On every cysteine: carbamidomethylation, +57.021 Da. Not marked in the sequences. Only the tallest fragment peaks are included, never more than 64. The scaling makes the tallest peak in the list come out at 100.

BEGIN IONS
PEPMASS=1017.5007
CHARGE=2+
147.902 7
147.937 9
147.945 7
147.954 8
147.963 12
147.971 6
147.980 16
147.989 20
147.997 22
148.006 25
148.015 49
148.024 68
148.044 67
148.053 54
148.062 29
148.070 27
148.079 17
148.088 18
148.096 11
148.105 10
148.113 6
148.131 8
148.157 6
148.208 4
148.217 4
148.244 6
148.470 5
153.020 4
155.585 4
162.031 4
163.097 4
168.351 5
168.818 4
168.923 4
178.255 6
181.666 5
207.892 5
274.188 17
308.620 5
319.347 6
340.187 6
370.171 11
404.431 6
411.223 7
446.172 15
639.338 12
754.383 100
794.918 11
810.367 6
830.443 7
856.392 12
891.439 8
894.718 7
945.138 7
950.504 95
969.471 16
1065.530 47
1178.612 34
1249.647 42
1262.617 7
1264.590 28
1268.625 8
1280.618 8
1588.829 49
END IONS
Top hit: MGGEAPELALDPVPQDASTK(+8)
ID confidence: strong
Lower-ranked matches: none in contention
Calculated monoisotopic mass: 2032.9867 Da | Backbone bonds with an ion: 7 of 19 | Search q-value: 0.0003 | From protein: Apoptosis regulator BAX (BAX, Q07812) | Residues: 38-57 | Taxon: Homo sapiens | Measured neutral mass: 2032.987 Da | Residues the ladder does not order: M1-E4, P6-L8, P12-V13, P14-K20
Peak labels: 754.383 = y7 | 950.504 = y9 | 1065.530 = y10 | 1178.612 = y11 | 1249.647 = y12 | 1588.829 = y15 | 794.918 = y15^2 | 830.443 = y16^2 | 446.172 = b5 | 856.392 = b9 | 969.471 = b10 | 1280.618 = b13 | 1262.617 = b13-18 | 340.187 = int(PEL) | 411.223 = int(APEL) | 639.338 = int(PELALD)

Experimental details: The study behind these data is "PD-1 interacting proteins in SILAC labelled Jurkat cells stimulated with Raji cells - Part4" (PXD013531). The sample analysed here came from Homo sapiens. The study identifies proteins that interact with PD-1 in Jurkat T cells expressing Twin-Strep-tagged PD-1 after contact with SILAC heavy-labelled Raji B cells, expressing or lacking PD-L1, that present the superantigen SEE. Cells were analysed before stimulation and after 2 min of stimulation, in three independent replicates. Sample conditions: strain: Jurkat T cells with heavy-labelled Raji B cells; material: PD-1-OST affinity-purified complexes from cell lysate; extract: Strep-Tactin affinity purification. Enzymatic digestion was performed using trypsin. The measurements were made on Orbitrap Fusion Lumos. Note that fragments of known charge are reported as if singly charged.